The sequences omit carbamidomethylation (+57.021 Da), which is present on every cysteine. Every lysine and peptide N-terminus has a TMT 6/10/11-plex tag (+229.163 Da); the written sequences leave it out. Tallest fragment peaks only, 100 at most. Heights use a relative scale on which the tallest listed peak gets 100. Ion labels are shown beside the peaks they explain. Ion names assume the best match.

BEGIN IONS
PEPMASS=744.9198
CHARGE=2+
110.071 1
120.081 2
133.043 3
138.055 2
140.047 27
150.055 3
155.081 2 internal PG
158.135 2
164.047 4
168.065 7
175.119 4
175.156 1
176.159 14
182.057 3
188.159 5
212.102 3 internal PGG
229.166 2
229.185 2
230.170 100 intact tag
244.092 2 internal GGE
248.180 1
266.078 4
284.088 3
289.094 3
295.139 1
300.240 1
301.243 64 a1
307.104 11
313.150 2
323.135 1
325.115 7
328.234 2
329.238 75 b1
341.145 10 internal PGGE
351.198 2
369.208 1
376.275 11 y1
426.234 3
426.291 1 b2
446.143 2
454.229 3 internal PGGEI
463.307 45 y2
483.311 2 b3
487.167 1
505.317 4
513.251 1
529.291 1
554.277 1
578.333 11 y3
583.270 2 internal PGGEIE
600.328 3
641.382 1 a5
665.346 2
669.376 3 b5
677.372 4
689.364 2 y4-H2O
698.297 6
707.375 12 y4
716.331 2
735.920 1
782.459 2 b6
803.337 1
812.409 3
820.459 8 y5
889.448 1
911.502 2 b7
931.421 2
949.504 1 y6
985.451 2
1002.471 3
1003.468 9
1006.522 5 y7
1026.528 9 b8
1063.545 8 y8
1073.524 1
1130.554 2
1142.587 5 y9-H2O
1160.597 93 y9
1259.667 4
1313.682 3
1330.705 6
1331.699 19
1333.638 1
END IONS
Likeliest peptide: VPGGEIEDSK
P(correct): 0.99
Modifications: only the fixed ones; Chemical formula: C59[13C]8H111N13[15N]2O22; Error: +0.9 ppm; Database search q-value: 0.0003; Neutral mass: 1487.825 Da; Residues the ladder does not order: none

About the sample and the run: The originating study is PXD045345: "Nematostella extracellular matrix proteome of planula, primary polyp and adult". The biological source of the sample is Nematostella vectensis. Digestion of the proteins employed trypsin. Instrument of acquisition: Q Exactive.